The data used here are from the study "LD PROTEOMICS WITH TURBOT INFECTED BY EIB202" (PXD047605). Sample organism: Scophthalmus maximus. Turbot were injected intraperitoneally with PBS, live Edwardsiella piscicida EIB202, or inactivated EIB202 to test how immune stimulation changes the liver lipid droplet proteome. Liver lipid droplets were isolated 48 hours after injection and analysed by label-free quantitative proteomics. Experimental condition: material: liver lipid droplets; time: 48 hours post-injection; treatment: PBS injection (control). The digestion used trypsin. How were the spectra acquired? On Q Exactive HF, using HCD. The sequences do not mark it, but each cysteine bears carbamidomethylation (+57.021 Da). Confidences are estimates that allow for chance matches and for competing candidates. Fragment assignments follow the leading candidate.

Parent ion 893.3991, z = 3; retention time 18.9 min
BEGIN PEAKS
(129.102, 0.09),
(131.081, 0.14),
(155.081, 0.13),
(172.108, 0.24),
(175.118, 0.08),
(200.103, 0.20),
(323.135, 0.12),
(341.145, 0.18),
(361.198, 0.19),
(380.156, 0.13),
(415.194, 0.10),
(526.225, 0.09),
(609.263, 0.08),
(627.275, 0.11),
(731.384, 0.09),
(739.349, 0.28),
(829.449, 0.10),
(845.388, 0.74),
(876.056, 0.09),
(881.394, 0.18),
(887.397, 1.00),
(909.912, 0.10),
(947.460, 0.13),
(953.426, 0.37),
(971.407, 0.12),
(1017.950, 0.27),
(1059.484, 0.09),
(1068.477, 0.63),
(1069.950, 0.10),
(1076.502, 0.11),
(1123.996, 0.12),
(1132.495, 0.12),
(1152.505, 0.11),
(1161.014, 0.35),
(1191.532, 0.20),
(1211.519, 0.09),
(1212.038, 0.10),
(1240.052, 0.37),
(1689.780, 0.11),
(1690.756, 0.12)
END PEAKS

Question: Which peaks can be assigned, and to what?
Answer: 175.118 -> y(1), 361.198 -> y(2), 731.384 -> y(5), 947.460 -> y(7), 1076.502 -> y(8), 1191.532 -> y(9), 739.349 -> y(12)++, 1689.780 -> y(14), 845.388 -> y(14)++, 909.912 -> y(15)++, 953.426 -> y(16)++, 1017.950 -> y(17)++, 1068.477 -> y(18)++, 1132.495 -> y(19)++, 1161.014 -> y(20)++, 1240.052 -> y(22)++, 200.103 -> b(2), 415.194 -> b(5), 1059.484 -> y(8)-NH3, 1123.996 -> y(19)-NH3++, 1152.505 -> y(20)-NH3++, 341.145 -> b(4)-NH3, 526.225 -> b(6)-NH3, 627.275 -> b(7)-NH3, 971.407 -> b(10)-H2O, 172.108 -> a(2), 887.397 -> prec-H2O+++

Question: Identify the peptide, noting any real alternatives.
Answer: QAGTGQTESEPDGTKDESEQLEWR (prob. 99%)

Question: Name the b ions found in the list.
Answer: b2 and b5.

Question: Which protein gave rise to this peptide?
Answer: Perilipin (plin3, A0A2U9C4X3), residues 289 to 312.

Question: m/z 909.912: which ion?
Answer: m/z 909.912: y(15)++, the last 15 residues (EPDGTKDESEQLEWR), charge 2+.

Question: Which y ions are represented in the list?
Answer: y1, y2, y5, y7, y8, y9, y12, y14, y15, y16, y17, y18, y19, y20 and y22.